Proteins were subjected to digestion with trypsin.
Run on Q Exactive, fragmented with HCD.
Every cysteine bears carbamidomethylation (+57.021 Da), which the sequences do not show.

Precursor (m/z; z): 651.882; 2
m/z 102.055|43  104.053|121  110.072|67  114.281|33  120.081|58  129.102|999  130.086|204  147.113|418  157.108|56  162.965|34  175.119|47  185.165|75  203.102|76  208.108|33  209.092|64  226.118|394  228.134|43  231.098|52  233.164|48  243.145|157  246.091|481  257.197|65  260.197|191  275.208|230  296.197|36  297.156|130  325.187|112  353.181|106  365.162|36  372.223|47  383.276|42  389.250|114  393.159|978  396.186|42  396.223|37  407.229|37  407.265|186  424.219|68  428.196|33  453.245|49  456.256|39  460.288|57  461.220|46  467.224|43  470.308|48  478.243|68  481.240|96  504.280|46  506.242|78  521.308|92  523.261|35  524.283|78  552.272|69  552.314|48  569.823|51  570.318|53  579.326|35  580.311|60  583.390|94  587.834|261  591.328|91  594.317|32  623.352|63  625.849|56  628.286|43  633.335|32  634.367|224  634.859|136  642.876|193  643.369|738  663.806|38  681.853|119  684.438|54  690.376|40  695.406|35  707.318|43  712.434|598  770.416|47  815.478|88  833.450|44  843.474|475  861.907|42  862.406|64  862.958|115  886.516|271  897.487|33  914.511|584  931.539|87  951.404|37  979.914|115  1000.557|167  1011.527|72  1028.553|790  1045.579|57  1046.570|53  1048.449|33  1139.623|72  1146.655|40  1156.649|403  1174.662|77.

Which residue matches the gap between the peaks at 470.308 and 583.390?
The gap is 113.082, which matches leucine or isoleucine (L/I), residue mass 113.084.

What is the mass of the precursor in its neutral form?
Neutral mass: 1301.749 Da; formula: (m/z − 1.00728) × 2.

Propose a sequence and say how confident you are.
1) RLLSLEMANKK | very strong, 99%

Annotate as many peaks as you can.
102.055 [immonium E]; 104.053 [immonium M]; 129.102 [y1-H2O]; 130.086 [y1-NH3]; 147.113 [y1]; 243.145 [internal NK]; 257.197 [y2-H2O]; 275.208 [y2]; 372.223 [y3-NH3]; 383.276 [b3]; 389.250 [y3]; 460.288 [y4]; 470.308 [b4]; 569.823 [b10-H2O++]; 570.318 [b10-NH3++]; 583.390 [b5]; 591.328 [y5]; 642.876 [prec-H2O++]; 643.369 [prec-NH3++]; 684.438 [a6]; 695.406 [b6-NH3]; 712.434 [b6]; 815.478 [a7]; 833.450 [y7]; 843.474 [b7]; 886.516 [a8]; 897.487 [b8-NH3]; 914.511 [b8]; 1000.557 [a9]; 1011.527 [b9-NH3]; 1028.553 [b9]; 1139.623 [b10-NH3]; 1146.655 [y10]; 1156.649 [b10]

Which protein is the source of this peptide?
Small ribosomal subunit protein uS15m (MRPS15, P82914), residues 91 to 101.

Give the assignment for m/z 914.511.
What appears at m/z 914.511 is b8, namely the first 8 residues (RLLSLEMA), charge 1+.

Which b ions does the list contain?
b3, b4, b5, b6, b7, b8, b9 and b10.

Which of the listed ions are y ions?
y1, y2, y3, y4, y5, y7 and y10.